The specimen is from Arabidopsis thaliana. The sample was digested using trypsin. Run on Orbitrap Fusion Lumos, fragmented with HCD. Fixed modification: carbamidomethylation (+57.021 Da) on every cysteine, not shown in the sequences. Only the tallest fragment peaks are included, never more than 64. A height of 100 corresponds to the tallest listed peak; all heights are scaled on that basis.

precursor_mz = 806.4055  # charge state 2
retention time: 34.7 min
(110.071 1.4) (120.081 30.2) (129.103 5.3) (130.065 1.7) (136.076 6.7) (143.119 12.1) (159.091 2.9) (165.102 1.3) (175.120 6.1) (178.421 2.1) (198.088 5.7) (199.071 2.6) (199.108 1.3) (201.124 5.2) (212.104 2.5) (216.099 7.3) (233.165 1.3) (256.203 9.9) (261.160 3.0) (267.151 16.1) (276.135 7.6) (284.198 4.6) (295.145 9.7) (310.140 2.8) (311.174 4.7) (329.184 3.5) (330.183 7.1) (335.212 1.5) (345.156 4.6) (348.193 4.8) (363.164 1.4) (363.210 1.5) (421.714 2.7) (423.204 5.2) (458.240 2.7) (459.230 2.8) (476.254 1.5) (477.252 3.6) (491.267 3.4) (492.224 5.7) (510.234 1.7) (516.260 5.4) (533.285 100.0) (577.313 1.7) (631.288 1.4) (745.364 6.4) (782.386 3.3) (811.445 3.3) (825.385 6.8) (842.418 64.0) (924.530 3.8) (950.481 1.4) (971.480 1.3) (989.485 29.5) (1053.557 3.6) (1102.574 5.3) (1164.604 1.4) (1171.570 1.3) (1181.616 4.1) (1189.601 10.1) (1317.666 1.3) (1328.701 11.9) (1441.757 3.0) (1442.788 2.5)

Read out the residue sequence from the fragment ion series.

Neutral mass 1610.796 Da (precursor m/z 806.4055, 2+).

From the C-terminus, the y series, with water plus one proton (19.018) as its origin:
y1 175.120: +156.102 = R
y ion 533.285: +358.165 = residues left unassigned
y ion 745.364: +212.079 = a gap that fits D + P (order open)
y ion 842.418: +97.054 = P
y ion 989.485: +147.067 = F
y ion 1102.574: +113.089 = L/I
y ion 1189.601: +87.027 = S
y ion 1317.666: +128.065 = Q
Delta mass, final y ion to intact peptide (MH+): 294.14 = possibly F + F

The b-ion series, read from the N-terminus, with a start of 1.007 (one proton):
b2 295.145: +294.138 = possibly F + F
b3 423.204: +128.059 = Q
b4 510.234: +87.030 = S

What the steps support is [294.138 Da]QSLFP[212.079 Da][358.165 Da]R; they leave the rest open. Any L could be I.

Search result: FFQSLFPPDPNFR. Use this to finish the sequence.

294.138 = FF (calculated 294.137)
212.079 = PD (calculated 212.080)
358.165 = PNF (calculated 358.164)
Total: 1610.788 Da calculated, 1610.796 Da from the precursor.

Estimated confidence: high
Fragment ions: 120.081 = immonium F, 175.120 = y1, 198.088 = int(QS-H2O), 201.124 = int(SL), 212.104 = int(PN), 216.099 = int(QS), 233.165 = int(LF-CO), 261.160 = int(LF), 267.151 = a2, 276.135 = int(FQ), 295.145 = b2, 310.140 = int(PPD), 311.174 = int(QSL-H2O), 329.184 = int(QSL), 330.183 = int(SLF-H2O), 348.193 = int(SLF), 421.714 = y7++, 423.204 = b3, 476.254 = int(FQSL), 492.224 = b4-H2O, 510.234 = b4, 516.260 = y4-NH3, 533.285 = y4, 631.288 = y5-NH3, 745.364 = y6, 825.385 = y7-NH3, 842.418 = y7, 971.480 = y8-H2O, 989.485 = y8, 1102.574 = y9, 1189.601 = y10, 1317.666 = y11